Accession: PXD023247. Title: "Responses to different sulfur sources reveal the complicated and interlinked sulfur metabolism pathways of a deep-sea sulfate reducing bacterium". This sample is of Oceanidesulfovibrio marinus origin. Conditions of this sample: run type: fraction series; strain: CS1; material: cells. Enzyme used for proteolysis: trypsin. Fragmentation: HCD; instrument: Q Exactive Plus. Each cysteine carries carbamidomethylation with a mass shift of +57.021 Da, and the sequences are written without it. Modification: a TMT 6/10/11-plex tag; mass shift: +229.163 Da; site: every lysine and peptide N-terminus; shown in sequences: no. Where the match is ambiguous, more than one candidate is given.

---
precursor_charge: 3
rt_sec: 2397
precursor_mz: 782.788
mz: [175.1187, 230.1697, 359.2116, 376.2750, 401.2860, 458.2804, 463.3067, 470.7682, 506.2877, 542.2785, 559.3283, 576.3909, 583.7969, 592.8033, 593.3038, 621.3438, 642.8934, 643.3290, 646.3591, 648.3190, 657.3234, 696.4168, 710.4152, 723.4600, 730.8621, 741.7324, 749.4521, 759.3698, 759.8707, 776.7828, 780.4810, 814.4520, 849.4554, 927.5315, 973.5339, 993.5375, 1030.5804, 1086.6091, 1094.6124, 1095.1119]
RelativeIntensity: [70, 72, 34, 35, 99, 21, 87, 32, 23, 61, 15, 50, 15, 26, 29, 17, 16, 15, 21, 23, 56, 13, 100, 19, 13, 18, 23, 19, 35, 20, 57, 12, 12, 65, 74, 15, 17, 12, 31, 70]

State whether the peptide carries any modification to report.
The answer is no.

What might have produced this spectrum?
EVYVENVKPSQVDLLR
ID confidence: almost certain, 99%
Competing matches: n/a

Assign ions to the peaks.
710.4152 is b8^2 | 401.2860 is y3 | 973.5339 is b13^2 | 230.1697 is cleaved tag | 175.1187 is y1 | 927.5315 is y8 | 359.2116 is b1 | 749.4521 is y11^2 | 458.2804 is b2 | 776.7828 is precursor-18^3 | 621.3438 is b3 | 642.8934 is y9^2 | 1086.6091 is b15^2 | 849.4554 is b5

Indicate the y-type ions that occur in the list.
y1, y3, y8, y9 and y11.

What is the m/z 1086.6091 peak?
Ion: b15^2. m/z: 1086.6091. Corresponds to the first 15 residues (EVYVENVKPSQVDLL), charge 2+.

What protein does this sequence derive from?
DUF3536 domain-containing protein (DQK91_14060, A0A6P1ZH06), residues 505 to 520.

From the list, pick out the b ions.
b1, b2, b3, b5, b8, b13 and b15.